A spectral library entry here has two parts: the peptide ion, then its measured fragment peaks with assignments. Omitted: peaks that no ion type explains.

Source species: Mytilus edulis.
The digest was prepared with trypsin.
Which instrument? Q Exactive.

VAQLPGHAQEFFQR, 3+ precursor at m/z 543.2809
[120.080, 1.00] = imm. F;[143.118, 0.31] = a2;[171.112, 0.26] = b2;[175.118, 0.46] = y1;
[299.171, 0.21] = b3;[433.218, 0.20] = y3-NH3;[531.760, 0.30] = y8(2+);[597.315, 0.23] = y4;
[608.793, 0.58] = y10(2+);[609.290, 0.68] = y10(2+) iso1;[726.357, 0.21] = y5;[854.410, 0.53] = y6;
[925.446, 0.61] = y7;[1119.529, 0.18] = y9;[1216.580, 0.52] = y10
Chance of being right: 0.99

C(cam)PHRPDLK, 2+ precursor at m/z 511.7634
[84.081, 0.66] = imm. K-NH3;[86.097, 0.27] = imm. L/I;[110.071, 0.46] = imm. H;[129.102, 1.00] = y1-H2O;
[130.086, 0.47] = y1-NH3;[133.043, 0.30] = a1;[147.113, 0.70] = y1;[213.087, 0.13] = int PD;
[242.186, 0.06] = y2-H2O;[258.091, 0.06] = b2;[260.197, 0.82] = y2;[294.166, 0.05] = int HR;
[377.137, 0.05] = b3-H2O;[382.169, 0.16] = b6(2+);[383.222, 0.43] = y6(2+);[395.146, 0.07] = b3;
[431.747, 0.27] = y7(2+);[438.710, 0.06] = b7(2+);[472.276, 0.16] = y4;[502.756, 0.23] = parent-H2O(2+);
[503.249, 0.21] = parent-NH3(2+);[506.245, 0.52] = int HRPD;[534.222, 0.08] = b4-NH3;[551.247, 0.07] = b4;
[603.300, 0.25] = int PHRPD;[628.378, 0.21] = y5;[746.304, 0.13] = b6-NH3;[763.328, 0.75] = b6;
[765.437, 0.47] = y6;[862.485, 0.05] = y7;[876.406, 0.05] = b7
Chance of being right: 0.99